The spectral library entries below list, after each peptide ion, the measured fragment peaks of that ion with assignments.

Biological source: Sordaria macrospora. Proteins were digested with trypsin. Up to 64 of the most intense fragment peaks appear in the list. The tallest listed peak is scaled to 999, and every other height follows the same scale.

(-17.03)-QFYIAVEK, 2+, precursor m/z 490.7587
(69.070 15),
(72.081 48) "immonium V",
(84.081 51) "immonium K-NH3",
(86.097 437) "immonium L/I",
(102.055 15) "immonium E",
(119.049 12),
(120.081 128) "immonium F",
(129.102 103) "y1-H2O",
(130.087 61) "y1-NH3",
(136.076 999) "immonium Y",
(139.123 22),
(143.118 58) "internal AV-CO",
(147.113 168) "y1",
(159.092 18),
(171.112 79) "internal AV",
(175.118 13),
(185.128 36) "internal IA",
(186.091 18),
(201.123 13) "internal VE-CO",
(229.118 25) "internal VE",
(231.113 205) "a2",
(240.134 75),
(249.160 175) "internal YI-CO",
(258.145 244) "y2-H2O",
(259.108 44) "b2",
(276.156 304) "y2",
(277.155 22) "internal YI",
(284.197 12) "internal IAV",
(300.155 20) "internal AVE",
(348.191 36) "internal YIA",
(375.224 168) "y3",
(394.176 59) "a3",
(422.171 104) "b3",
(446.260 796) "y4",
(507.259 46) "a4",
(535.254 59) "b4",
(559.345 261) "y5",
(606.300 11),
(722.409 90) "y6"
Probability correct: 99%